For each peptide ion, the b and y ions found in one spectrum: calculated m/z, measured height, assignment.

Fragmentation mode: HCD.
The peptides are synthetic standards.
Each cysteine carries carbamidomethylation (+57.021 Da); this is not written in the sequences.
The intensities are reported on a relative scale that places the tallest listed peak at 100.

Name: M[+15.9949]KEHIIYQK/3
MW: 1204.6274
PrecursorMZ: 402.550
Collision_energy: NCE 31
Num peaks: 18
147.113 43 y1
271.623 15 b4(2+)
275.171 38 y2
276.138 10 b2
328.165 19 b5(2+)
332.705 2 y5(2+)
384.707 13 b6(2+)
401.235 14 y6(2+)
405.180 22 b3
438.235 100 y3
529.803 7 y8(2+)
542.239 89 b4
551.319 80 y4
655.323 28 b5
664.403 17 y5
768.407 12 b6
801.462 6 y6
931.471 2 b7

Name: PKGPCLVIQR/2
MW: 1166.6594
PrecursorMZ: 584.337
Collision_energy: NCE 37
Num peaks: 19
175.119 14 y1
226.155 19 b2
283.176 7 b3
303.178 4 y2
394.726 1 y6(2+)
416.262 8 y3
443.252 8 y7(2+)
471.763 1 y8(2+)
515.330 12 y4
535.811 20 y9(2+)
540.260 1 b5
628.414 12 y5
653.344 1 b6
752.412 1 b7
788.445 11 y6
865.496 1 b8
885.497 25 y7
942.519 100 y8
1070.614 8 y9

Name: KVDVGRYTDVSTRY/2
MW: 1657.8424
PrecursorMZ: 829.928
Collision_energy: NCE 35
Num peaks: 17
182.081 10 y1
228.171 3 b2
338.182 3 y2
343.198 4 b3
517.767 4 b9(2+)
526.262 6 y4
567.301 3 b10(2+)
609.299 5 y10(2+)
625.330 64 y5
655.389 5 b6
658.833 100 y11(2+)
716.347 8 y12(2+)
739.392 15 b13(2+)
740.357 11 y6
841.405 8 y7
1004.468 14 y8
1034.526 52 b9

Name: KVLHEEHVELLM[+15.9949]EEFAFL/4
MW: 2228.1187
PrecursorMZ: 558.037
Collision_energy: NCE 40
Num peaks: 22
132.102 93 y1
228.171 4 b2
279.170 31 y2
341.255 3 b3
367.861 2 b9(3+)
437.233 15 b7(2+)
478.314 5 b4
486.767 16 b8(2+)
492.262 7 b12(3+)
551.288 75 b9(2+)
607.356 6 b5
607.830 100 b10(2+)
664.372 63 b11(2+)
736.399 5 b6
737.890 45 b12(2+)
802.411 30 b13(2+)
866.932 12 b14(2+)
873.458 13 b7
972.526 8 b8
1101.569 11 b9
1214.653 7 b10
1327.737 6 b11

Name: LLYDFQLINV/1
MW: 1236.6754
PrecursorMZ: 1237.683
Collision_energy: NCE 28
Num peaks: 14
227.175 15 b2
232.129 4 y2
345.213 5 y3
390.239 5 b3
458.297 3 y4
505.266 20 b4
586.356 6 y5
652.334 19 b5
733.424 3 y6
780.393 96 b6
848.451 20 y7
893.477 100 b7
1006.561 25 b8
1120.604 6 b9